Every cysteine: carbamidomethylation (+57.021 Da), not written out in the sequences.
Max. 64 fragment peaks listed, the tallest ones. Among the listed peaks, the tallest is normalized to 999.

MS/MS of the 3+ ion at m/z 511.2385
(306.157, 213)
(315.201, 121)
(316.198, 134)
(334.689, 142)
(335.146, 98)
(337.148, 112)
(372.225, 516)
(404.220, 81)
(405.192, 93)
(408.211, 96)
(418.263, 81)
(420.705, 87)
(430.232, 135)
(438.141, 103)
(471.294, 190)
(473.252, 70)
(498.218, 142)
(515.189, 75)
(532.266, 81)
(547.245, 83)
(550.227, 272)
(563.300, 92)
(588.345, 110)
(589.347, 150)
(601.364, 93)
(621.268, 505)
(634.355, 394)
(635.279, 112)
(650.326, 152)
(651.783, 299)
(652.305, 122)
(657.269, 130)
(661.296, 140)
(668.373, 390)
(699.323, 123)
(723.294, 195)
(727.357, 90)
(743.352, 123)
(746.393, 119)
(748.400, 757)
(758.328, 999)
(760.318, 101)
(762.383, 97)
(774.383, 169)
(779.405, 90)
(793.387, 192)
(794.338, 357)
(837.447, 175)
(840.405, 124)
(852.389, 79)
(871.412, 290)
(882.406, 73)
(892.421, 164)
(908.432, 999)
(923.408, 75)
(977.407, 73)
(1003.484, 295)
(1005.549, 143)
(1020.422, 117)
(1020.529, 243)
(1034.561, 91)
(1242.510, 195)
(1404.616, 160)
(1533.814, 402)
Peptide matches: {"KTANDMIHAEN[Deamidated]MR": "95%"}
Formula: C61H102N20O22S2
Theoretical neutral mass: 1530.6919 Da
Share of listed intensity explained: 24%
Bonds covered: 6 of 12
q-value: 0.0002
From protein: Moesin (MSN, P26038)
Precursor neutral mass: 1530.694 Da
Stretches of unproven order: K1-T2, A3-M6, E10-N11, M12-R13
Peaks accounted for: y2 306.157; y4 550.227; y5 621.268; y11 2+ 651.783; b6 661.296; a7 746.393; y6 758.328; b7 774.383; y7 871.412

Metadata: Sample: Homo sapiens. Cleavage enzyme: trypsin. Spectra were acquired on timsTOF Pro. Fragment m/z values are singly charged equivalents where a charge could be assigned, and as recorded otherwise.